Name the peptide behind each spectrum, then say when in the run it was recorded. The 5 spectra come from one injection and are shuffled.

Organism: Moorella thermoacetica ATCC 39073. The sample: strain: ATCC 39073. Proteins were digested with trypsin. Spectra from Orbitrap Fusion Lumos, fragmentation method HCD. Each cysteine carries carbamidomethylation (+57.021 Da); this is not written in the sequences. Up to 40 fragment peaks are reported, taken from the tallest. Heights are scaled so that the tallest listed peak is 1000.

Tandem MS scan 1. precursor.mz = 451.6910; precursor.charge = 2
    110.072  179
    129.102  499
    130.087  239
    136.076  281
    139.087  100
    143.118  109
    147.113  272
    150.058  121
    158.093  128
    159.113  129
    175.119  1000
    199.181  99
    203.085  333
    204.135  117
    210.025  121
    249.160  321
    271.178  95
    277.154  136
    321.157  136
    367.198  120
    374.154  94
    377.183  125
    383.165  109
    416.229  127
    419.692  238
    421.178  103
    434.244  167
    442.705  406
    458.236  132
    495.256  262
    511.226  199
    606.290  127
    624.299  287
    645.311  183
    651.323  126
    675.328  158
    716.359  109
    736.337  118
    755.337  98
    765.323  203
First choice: M[+15.9949]MEGAGYK
Match probability: 95%
Alternative assignments: none found
Fragment matches: 129.102: y(1)-H2O, 130.087: y(1)-NH3, 136.076: imm(Y), 147.113: y(1), 367.198: y(3), 419.692: prec-CH4SO^2+, 495.256: y(5), 606.290: y(6)-H2O, 624.299: y(6), 755.337: y(7)
Retention time: 13.1 min

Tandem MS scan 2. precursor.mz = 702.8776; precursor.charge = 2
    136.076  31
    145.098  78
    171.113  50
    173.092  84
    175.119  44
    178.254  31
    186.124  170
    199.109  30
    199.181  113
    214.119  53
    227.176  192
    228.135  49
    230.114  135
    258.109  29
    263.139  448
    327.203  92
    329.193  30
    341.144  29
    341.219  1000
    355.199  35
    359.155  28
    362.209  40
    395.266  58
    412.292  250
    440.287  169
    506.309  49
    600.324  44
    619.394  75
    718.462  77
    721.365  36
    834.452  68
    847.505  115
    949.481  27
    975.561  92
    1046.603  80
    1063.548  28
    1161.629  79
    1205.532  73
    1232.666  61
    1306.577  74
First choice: TAADAQEVIAFIR
Match probability: 99%
Alternative assignments: none found
Fragment matches: 145.098: a(2), 173.092: b(2), 175.119: y(1), 258.109: int. AAD, 341.144: b(4)-H2O, 359.155: b(4), 506.309: y(4), 619.394: y(5), 718.462: y(6), 847.505: y(7), 975.561: y(8), 1046.603: y(9), 1161.629: y(10), 1232.666: y(11)
Retention time: 91.7 min

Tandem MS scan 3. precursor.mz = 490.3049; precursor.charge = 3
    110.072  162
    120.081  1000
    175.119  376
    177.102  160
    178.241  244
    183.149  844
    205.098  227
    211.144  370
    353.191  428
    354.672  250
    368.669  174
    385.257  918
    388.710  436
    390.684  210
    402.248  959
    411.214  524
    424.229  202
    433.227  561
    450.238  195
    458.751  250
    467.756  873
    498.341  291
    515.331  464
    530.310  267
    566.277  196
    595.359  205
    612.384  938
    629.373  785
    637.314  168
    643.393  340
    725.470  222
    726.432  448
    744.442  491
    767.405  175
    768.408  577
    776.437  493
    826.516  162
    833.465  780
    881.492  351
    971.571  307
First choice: YRPLLTLNLPIR
Match probability: 99%
Alternative assignments: none found
Fragment matches: 175.119: y(1), 385.257: y(3), 498.341: y(4), 530.310: b(4), 595.359: y(5)-NH3, 612.384: y(5), 643.393: b(5), 725.470: y(6), 726.432: b(6)-H2O, 744.442: b(6), 826.516: y(7), 971.571: b(8)
Retention time: 81.9 min

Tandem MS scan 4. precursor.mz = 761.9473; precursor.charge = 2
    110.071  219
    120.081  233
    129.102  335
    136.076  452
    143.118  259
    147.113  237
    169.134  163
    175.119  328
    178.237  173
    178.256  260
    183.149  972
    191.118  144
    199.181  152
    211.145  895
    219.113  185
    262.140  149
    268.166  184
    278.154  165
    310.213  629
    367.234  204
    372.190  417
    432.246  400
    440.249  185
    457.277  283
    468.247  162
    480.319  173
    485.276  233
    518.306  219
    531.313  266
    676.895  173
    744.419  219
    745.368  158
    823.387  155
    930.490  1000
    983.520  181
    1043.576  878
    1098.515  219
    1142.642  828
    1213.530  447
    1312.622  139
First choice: GIPIVIGENVVGIDK
Match probability: 99%
Alternative assignments: none found
Fragment matches: 129.102: y(1)-H2O, 143.118: a(2), 147.113: y(1), 262.140: y(2), 268.166: b(3), 310.213: int. PIV, 432.246: y(4), 480.319: b(5), 531.313: y(5), 676.895: y(13)^2+, 744.419: y(7), 930.490: y(9), 1043.576: y(10), 1142.642: y(11)
Retention time: 87.1 min

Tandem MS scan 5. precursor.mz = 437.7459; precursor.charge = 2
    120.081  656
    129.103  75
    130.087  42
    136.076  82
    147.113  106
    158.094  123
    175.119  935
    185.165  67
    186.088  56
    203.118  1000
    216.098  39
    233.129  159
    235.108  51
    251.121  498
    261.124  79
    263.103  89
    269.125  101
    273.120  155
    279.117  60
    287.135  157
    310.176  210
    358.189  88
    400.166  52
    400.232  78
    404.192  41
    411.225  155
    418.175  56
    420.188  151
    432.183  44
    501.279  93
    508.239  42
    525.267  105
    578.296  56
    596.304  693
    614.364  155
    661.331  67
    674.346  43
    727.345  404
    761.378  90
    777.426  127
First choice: PYITPAGR
Match probability: 90%
Alternative assignments: none found
Fragment matches: 136.076: imm(Y), 158.094: y(1)-NH3, 175.119: y(1), 233.129: a(2), 261.124: b(2), 400.232: y(4), 501.279: y(5), 614.364: y(6), 777.426: y(7)
Retention time: 22.4 min